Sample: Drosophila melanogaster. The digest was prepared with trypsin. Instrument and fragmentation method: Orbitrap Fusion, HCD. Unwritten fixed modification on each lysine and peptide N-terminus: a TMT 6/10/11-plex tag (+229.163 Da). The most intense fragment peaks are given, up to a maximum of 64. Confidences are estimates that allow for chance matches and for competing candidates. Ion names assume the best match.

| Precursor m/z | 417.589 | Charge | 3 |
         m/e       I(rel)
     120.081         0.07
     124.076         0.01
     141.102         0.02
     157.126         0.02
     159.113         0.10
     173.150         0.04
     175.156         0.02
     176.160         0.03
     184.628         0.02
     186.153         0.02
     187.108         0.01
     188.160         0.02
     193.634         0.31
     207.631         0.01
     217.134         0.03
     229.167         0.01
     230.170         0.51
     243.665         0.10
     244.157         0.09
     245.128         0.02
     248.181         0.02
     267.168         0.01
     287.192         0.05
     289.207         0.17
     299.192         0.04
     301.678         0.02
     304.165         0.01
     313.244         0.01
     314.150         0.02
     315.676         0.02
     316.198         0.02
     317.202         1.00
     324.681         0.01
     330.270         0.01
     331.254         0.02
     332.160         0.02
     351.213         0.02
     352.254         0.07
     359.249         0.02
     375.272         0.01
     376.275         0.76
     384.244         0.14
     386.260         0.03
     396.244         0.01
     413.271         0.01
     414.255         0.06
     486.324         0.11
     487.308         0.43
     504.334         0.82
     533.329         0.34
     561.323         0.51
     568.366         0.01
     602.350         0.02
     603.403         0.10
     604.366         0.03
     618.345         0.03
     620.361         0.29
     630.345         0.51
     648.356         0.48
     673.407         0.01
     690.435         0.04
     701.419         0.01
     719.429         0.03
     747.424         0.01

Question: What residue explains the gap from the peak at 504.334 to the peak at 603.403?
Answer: It works out to 99.069, which fits valine (V) (residue mass 99.068).

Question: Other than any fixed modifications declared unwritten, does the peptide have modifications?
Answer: No reportable modification.

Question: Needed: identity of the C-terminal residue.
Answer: Residue: lysine (K).

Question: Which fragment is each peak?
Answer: 376.275 y1 +K; 504.334 y2 +Q; 603.403 y3 +V; 690.435 y4 +S; 317.202 b1 +S; 414.255 b2 +P; 561.323 b3 +F; 648.356 b4 +S; 747.424 b5 +V; 359.249 y1-NH3; 486.324 y2-H2O; 487.308 y2-NH3; 244.157 y2-NH3++; 673.407 y4-NH3; 396.244 b2-H2O; 630.345 b4-H2O; 289.207 a1; 386.260 a2; 533.329 a3; 620.361 a4; 719.429 a5; 159.113 int SV-CO; 187.108 int SV; 217.134 int PF-CO; 245.128 int PF; 314.150 int PFS-H2O; 332.160 int PFS; 120.081 imm. F; 230.170 intact tag

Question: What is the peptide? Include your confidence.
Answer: SPFSVQK
Posterior probability: 0.99

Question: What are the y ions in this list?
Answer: y1, y2, y3 and y4.

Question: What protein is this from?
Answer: Paramyosin, short form (Prm, P35416), residues 100 to 106.

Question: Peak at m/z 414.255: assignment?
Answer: m/z 414.255 is due to b2, that is, the first 2 residues (SP), charge 1+.

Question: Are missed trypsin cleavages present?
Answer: None.